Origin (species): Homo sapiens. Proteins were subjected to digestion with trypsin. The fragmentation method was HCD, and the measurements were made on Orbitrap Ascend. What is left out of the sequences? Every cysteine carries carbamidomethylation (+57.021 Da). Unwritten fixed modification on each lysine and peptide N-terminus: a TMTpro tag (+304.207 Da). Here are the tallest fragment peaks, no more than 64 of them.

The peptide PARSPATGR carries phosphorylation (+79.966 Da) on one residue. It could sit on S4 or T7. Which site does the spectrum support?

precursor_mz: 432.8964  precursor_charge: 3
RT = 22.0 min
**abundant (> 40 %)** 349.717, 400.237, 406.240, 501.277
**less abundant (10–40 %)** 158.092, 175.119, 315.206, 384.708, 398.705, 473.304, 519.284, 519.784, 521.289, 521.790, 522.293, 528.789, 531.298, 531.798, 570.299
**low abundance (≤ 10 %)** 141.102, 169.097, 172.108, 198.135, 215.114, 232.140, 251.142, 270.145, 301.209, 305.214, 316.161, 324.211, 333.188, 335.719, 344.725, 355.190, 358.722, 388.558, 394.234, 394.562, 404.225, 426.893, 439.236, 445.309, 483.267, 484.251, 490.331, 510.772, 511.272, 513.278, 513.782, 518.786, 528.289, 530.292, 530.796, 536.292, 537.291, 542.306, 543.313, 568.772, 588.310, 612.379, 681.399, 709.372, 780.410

The peptide is PARS[Phospho]PATGR, with the modification on S4. y(3) at 333.188, b(4)++ at 398.705 and y(5) at 501.277 will fit S4 but will not fit T7.

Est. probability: 0.99
Peak identities: int PA-CO = 141.102, y(1)-NH3 = 158.092, int PA = 169.097, y(1) = 175.119, y(2)-NH3 = 215.114, y(2) = 232.140, y(5)++ = 251.142, int PAT = 270.145, intact tag = 305.214, b(3)++ = 315.206, y(3)-NH3 = 316.161, y(3) = 333.188, b(4)-H3PO4++ = 349.717, b(4)++ = 398.705, p-H3PO4+++ = 400.237, y(4) = 404.225, p-H2O+++ = 426.893, a(2) = 445.309, b(2) = 473.304, y(5)-H2O = 483.267, y(5)-NH3 = 484.251, y(5) = 501.277, y(6)-H3PO4 = 570.299, b(3)-NH3 = 612.379